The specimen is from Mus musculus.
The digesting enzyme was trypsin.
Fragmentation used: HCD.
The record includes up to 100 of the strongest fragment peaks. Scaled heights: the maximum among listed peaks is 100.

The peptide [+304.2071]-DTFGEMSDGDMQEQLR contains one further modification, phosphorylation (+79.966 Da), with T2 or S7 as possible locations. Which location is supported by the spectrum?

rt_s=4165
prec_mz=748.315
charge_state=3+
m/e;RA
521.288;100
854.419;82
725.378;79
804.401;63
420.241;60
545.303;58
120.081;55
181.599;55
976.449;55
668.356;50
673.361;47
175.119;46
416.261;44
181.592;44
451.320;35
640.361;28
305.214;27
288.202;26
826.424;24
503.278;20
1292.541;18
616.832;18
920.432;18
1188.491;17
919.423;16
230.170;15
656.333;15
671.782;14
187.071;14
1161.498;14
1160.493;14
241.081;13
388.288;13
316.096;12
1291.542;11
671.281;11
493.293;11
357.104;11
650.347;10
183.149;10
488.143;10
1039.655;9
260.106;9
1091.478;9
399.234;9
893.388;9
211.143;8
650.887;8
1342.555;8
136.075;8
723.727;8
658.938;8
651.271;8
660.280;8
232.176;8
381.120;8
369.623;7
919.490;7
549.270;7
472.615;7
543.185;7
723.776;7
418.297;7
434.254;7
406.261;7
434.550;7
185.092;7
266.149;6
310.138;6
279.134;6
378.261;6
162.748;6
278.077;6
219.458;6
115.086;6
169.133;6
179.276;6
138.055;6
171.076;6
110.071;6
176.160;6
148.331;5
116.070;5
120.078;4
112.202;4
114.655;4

S7 fits b2 at 521.288, b4 at 725.378 and b5 at 854.419; the alternative, T2, fails to. The modification is assigned to S7: [+304.2071]-DTFGEMS[+79.9663]DGDMQEQLR.

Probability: 99%
Ions assigned:
ion	m/z
y1	175.119
y2	288.202
y3	416.261
y4	545.303
y5	673.361
y6	804.401
y7	919.423
y8	976.449
y9	1091.478
b1	420.241
b2	521.288
b3	668.356
b4	725.378
b5	854.419
y3-NH3	399.234
y5-NH3	656.333
y10-H3PO4	1160.493
y11-H3PO4	1291.542
b2-H2O	503.278
b3-H2O	650.347
a2	493.293
a3	640.361
a5	826.424
int GE	187.071
int MQ	260.106
imm F	120.081
intact tag	305.214
y7 M+1	920.432
y10-H3PO4 M+1	1161.498